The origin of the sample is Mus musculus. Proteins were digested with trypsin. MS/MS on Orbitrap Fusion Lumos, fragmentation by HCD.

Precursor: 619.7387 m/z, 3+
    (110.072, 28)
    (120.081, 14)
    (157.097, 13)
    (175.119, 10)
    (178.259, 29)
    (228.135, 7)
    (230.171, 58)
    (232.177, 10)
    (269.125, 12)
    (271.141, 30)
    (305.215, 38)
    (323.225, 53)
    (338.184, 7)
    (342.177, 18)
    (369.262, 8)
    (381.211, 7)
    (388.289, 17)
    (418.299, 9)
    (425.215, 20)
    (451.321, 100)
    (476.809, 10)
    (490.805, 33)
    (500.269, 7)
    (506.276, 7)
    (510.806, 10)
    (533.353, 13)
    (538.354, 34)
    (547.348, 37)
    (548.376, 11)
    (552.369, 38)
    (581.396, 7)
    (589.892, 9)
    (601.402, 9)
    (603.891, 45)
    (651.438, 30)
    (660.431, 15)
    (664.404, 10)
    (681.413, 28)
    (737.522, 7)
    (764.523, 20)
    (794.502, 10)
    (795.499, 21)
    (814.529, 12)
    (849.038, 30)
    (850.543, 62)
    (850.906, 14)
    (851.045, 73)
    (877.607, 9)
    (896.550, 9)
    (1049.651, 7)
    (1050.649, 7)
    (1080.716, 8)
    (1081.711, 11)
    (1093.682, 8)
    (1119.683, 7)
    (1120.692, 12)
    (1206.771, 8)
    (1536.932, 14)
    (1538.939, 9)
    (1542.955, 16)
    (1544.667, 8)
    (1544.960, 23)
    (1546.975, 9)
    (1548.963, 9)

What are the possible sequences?
* [+304.2071]-K[+304.2071]NELLLSK[+304.2071] - 0.99

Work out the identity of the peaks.
mz,ion
451.321,y1
603.891,b5²⁺
305.215,tag ion
547.348,b4²⁺
538.354,y2
490.805,b3²⁺
651.438,y3
764.523,y4
660.431,b6²⁺
1120.692,y7
877.607,y5
369.262,b1²⁺
1093.682,b4
1206.771,b5
737.522,b1

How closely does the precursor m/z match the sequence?
The error is +1.4 ppm relative to the theoretical m/z of 619.7378.

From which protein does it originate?
Coiled-coil domain-containing protein 93 (Ccdc93, Q7TQK5), residues 616 to 623.